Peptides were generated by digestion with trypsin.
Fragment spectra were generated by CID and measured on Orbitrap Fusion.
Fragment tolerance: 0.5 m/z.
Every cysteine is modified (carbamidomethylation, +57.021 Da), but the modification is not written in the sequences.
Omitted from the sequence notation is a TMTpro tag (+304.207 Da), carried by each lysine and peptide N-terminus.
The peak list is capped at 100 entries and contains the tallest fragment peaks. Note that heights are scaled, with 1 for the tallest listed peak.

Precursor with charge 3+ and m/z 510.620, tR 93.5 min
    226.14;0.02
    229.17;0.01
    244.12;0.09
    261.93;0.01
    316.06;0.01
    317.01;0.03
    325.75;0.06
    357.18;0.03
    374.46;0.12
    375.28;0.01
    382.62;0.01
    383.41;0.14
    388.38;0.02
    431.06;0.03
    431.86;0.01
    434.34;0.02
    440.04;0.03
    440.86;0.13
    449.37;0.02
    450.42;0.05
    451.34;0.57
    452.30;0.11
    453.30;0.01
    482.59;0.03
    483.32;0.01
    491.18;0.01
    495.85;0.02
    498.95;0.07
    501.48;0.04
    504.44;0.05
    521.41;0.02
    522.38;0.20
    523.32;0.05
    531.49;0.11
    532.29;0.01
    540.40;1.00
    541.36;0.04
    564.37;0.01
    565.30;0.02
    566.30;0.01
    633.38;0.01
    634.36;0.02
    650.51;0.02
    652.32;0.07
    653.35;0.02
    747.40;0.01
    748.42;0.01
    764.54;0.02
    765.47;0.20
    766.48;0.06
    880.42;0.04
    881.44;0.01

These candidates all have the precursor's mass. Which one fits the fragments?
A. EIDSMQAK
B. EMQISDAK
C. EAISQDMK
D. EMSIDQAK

(D)
The b and y ions that match come to 8 for A, 7 for B, 3 for C and 14 for D.

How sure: confident
Fragment assignments: 451.34 is y1; 522.38 is y2; 325.75 is y3^2; 440.04 is y5^2; 565.30 is b2; 652.32 is b3; 880.42 is b5; 440.86 is b5^2; 540.40 is b7^2; 504.44 is y2-H2O; 495.85 is b6-H2O^2; 531.49 is b7-H2O^2; 374.46 is b4-H2O^2 or y4-H2O^2; 383.41 is y4^2 or b4^2; 765.47 is y4 or b4; 452.30 is y1+i; 523.32 is y2+i; 653.35 is b3+i; 881.44 is b5+i